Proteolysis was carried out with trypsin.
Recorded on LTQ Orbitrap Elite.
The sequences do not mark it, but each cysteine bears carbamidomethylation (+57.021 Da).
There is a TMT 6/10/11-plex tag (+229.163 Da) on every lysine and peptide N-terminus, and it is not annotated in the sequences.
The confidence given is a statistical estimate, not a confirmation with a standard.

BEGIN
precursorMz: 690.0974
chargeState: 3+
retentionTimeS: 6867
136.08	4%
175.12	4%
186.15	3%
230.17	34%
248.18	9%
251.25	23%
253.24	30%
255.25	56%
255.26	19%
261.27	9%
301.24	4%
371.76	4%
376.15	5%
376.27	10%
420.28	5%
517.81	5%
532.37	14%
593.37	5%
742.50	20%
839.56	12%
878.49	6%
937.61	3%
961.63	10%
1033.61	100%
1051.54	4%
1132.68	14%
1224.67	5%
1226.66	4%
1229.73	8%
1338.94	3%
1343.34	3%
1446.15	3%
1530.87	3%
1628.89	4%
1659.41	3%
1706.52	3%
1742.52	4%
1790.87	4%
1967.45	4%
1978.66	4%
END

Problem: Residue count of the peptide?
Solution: Residues: 13.

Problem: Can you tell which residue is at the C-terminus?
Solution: Lysine, K.

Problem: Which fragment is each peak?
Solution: 376.27 is y1+ +K, 532.37 is y3+ +GV, 742.50 is y5+ +PL, 371.76 is y5++, 839.56 is y6+ +P, 420.28 is y6++, 1033.61 is b5+, 1132.68 is b6+ +V, 1229.73 is b7+ +P, 230.17 is tag ion

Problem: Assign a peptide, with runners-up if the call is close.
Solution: FKPSDVPPPLGVK (99%)

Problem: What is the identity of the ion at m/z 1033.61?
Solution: The peak at m/z 1033.61 belongs to b5+, i.e. the first 5 residues (FKPSD), charge 1+.